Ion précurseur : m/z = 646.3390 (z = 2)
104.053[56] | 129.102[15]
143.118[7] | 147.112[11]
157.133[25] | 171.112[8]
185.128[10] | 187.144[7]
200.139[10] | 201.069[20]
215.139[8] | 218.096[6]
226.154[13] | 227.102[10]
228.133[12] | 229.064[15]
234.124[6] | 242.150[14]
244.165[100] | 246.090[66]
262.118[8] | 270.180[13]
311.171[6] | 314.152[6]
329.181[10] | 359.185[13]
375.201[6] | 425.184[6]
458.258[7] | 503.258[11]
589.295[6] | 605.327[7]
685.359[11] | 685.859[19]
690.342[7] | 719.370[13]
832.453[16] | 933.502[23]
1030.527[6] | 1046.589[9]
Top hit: MNLTLNFVDPK
Assignment confidence: 99%
Calculated mass: 1290.6642 Da
Precursor error: -0.6 ppm
Intensity explained: 65%
Bond coverage: 7 of 10
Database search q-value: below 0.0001
Protein match: ATP-dependent Clp protease ATP-binding subunit (IGS65_005135, A0AAX1JZI0)
Protein positions: 353-363
Order not fixed by the main ion series: M1-N2, L3-T4, V8-D9
Assignments: 244.165 y2, 246.090 b2, 104.053 immonium M, 832.453 y7, 229.064 b2-17, 129.102 y1-18, 226.154 y2-18, 719.370 y6, 228.133 NL internal, 147.112 y1, 200.139 NL-28 internal, 329.181 NLT internal, 1046.589 y9, 262.118 NF internal, 215.139 LT internal, 605.327 y5, 458.258 y4, 187.144 LT-28 internal, 375.201 LNF internal, 234.124 NF-28 internal, 218.096 a2, 311.171 NLT-18 internal

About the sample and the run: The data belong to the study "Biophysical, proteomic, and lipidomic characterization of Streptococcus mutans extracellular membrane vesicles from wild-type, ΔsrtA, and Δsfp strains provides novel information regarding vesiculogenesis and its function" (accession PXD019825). The sample originates from Streptococcus mutans serotype C. Sample details: material: cytoplasmic membrane; medium: Terleckyj defined medium; genotype: srtA deletion. Enzymatic digestion was performed using trypsin. Acquisition instrument: Q Exactive HF.